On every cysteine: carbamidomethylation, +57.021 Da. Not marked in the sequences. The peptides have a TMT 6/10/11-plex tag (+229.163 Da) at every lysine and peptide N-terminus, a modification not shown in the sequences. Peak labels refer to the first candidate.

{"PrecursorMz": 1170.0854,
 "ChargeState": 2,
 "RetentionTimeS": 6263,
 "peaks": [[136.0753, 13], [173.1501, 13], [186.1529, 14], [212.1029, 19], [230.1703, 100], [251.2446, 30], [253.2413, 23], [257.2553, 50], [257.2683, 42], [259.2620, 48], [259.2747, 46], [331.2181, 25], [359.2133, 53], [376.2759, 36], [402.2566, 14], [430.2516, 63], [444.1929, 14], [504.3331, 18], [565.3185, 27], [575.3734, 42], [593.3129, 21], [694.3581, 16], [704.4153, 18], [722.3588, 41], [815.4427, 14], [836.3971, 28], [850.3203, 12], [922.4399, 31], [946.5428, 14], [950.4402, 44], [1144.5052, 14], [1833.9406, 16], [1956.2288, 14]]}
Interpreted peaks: 136.0753 -> imm. Y, 212.1029 -> internal NP, 230.1703 -> intact tag, 331.2181 -> a1, 359.2133 -> b1, 376.2759 -> y1, 402.2566 -> a2, 430.2516 -> b2, 444.1929 -> internal PNMT, 504.3331 -> y2, 565.3185 -> a3, 575.3734 -> y3, 593.3129 -> b3, 694.3581 -> a4, 704.4153 -> y4, 722.3588 -> b4, 815.4427 -> y5-H2O, 836.3971 -> b5, 946.5428 -> y6, 950.4402 -> b6, 1144.5052 -> b8-NH3
Assignment: EAYENNPNMTLEEAQK (prob. 99%)
PTMs: only the fixed ones; Formula: C94[13C]8H161N23[15N]2O35S; Error: +2.0 ppm; Bond coverage: 11 of 15; Observed mass: 2338.156 Da

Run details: This one is from Mytilus galloprovincialis. The proteins were cleaved with trypsin. Analysis was carried out on LTQ Orbitrap Elite.